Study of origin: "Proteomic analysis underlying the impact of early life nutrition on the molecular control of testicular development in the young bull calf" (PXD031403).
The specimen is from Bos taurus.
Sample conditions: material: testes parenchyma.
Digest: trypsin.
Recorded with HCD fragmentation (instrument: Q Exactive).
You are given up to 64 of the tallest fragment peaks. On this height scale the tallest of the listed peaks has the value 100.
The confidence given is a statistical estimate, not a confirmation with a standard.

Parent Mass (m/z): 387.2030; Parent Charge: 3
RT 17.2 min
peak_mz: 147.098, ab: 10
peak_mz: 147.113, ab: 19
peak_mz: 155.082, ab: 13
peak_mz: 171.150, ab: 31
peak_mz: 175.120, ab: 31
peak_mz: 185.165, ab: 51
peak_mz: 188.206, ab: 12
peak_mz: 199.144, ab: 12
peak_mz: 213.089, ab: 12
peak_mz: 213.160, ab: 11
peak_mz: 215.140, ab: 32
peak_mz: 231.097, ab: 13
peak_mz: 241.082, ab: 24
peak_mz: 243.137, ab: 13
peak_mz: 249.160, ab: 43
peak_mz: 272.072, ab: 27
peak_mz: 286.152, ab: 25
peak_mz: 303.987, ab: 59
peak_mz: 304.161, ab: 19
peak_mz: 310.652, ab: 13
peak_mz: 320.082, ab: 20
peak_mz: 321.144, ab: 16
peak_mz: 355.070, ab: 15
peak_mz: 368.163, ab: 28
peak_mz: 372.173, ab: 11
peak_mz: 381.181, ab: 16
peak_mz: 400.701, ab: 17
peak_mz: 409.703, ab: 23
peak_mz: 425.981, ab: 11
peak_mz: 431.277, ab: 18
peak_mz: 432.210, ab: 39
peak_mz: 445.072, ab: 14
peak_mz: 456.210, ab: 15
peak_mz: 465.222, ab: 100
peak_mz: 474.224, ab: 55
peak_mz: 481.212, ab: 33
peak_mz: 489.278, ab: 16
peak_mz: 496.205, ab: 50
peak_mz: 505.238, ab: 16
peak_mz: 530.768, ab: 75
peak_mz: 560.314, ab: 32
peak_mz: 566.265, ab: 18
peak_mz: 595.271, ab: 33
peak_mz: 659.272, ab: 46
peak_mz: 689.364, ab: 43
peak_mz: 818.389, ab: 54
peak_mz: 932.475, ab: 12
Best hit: VLEEEEQRK [99%]
PTMs: none | Molecular formula: C48H82N14O19 | Monoisotopic mass: 1158.5881 Da | Share of listed intensity explained: 38% | Observed mass: 1158.587 Da | Residues whose order the peaks leave open: Q7-R8
Annotated peaks: 147.113 y1, 185.165 a2, 213.160 b2, 400.701 y6-H2O++, 409.703 y6++, 431.277 y3, 465.222 y7-H2O++, 474.224 y7++, 530.768 y8++, 560.314 y4, 689.364 y5, 818.389 y6